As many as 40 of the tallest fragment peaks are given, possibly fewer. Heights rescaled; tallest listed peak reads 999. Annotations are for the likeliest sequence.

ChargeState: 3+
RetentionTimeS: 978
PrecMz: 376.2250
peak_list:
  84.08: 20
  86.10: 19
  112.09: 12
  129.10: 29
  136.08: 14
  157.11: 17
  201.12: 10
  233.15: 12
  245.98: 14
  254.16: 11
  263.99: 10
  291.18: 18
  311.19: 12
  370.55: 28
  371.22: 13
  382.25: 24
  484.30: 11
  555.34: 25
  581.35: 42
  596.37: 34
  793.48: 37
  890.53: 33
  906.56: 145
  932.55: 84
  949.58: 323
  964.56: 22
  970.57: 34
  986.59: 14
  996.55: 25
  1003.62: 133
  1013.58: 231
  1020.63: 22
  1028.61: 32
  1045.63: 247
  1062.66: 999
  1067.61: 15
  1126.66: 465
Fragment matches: 970.57 -> y8, 254.16 -> b2, 382.25 -> b3, 484.30 -> y4-NH3, 581.35 -> y5-NH3, 291.18 -> y5-NH3++, 906.56 -> y8-CH4SO, 370.55 -> prec-NH3+++, 1126.66 -> prec, 84.08 -> immonium K-NH3, 86.10 -> immonium L/I, 112.09 -> immonium R-NH3
Possible sequences:
1. RPKM[+15.9949]PGRRL [0.90]
Modified residues: oxidation on M4
Monoisotopic mass: 1125.6553 Da
Mass error: -1.9 ppm
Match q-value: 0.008
From protein: CD2-associated protein (CD2AP, Q9Y5K6)
Protein's organism: Homo sapiens
Measured neutral mass: 1125.653 Da
Residues the ladder does not order: M4-L9

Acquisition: Biological source: Homo sapiens. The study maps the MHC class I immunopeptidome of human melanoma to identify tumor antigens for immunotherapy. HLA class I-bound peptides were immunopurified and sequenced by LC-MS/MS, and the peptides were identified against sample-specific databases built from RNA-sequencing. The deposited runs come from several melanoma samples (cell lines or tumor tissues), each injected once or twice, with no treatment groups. Experimental condition: extract: MHC class I immunoprecipitated peptides. No protease digestion was performed before the peptides were measured. Measurements were performed with orbitrap as the instrument.